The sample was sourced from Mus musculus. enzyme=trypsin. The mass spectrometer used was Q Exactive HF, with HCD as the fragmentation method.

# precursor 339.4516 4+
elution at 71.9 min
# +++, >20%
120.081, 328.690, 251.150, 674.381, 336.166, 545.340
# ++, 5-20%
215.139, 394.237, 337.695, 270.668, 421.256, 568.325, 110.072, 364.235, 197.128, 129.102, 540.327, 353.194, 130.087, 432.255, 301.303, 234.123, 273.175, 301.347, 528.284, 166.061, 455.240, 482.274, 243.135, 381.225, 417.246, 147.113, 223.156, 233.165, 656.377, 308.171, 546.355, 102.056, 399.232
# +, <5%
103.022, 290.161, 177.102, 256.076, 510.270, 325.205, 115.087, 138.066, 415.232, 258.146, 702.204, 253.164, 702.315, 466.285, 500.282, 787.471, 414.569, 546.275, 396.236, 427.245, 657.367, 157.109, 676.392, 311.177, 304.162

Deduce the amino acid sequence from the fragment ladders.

Charge 4+ and m/z 339.4516 put the neutral mass of the precursor at 1353.777 Da.

The y-ion series, read from the C-terminus, with a start of 19.018 (water plus a proton):
y1 147.113: +128.095 = K
y3 432.255: +285.142 = a gap (could be E + R, or V + W, in either order)
y4 545.340: +113.085 = L/I
y5 674.381: +129.041 = E
y6 787.471: +113.090 = L/I
Mass difference, last y ion to MH+: 567.31 = a gap of unknown composition

b ladder, read from the N-terminal end, beginning with a proton (1.007):
b2 251.150: +250.143 = a gap (could be H + L/I, in either order)
b3 364.235: +113.085 = L/I
b4 421.256: +57.021 = G
b5 568.325: +147.069 = F

Putting the steps together: <gap 250.143>LGFLEL<gap 285.142>K. This is not a full sequence. L is written for L/I.

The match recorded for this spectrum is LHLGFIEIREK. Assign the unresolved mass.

LH accounts for the 250.143 gap (calc. 250.143).
RE accounts for the 285.142 gap (calc. 285.144).
Calculated mass 1353.777 Da; observed 1353.777 Da.

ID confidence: very strong
Explained peaks: 147.113 -> y1, 432.255 -> y3, 545.340 -> y4, 273.175 -> y4++, 674.381 -> y5, 337.695 -> y5++, 787.471 -> y6, 394.237 -> y6++, 414.569 -> y10+++, 251.150 -> b2, 364.235 -> b3, 421.256 -> b4, 568.325 -> b5, 540.327 -> b9++, 129.102 -> y1-H2O, 130.087 -> y1-NH3, 258.146 -> y2-H2O, 415.232 -> y3-NH3, 656.377 -> y5-H2O, 657.367 -> y5-NH3, 328.690 -> y5-H2O++, 223.156 -> a2, 215.139 -> internal IE-CO, 243.135 -> internal IE, 308.171 -> internal HLG, 381.225 -> internal EIR-H2O, 399.232 -> internal EIR, 455.240 -> internal HLGF, 102.056 -> imm E, 110.072 -> imm H, 120.081 -> imm F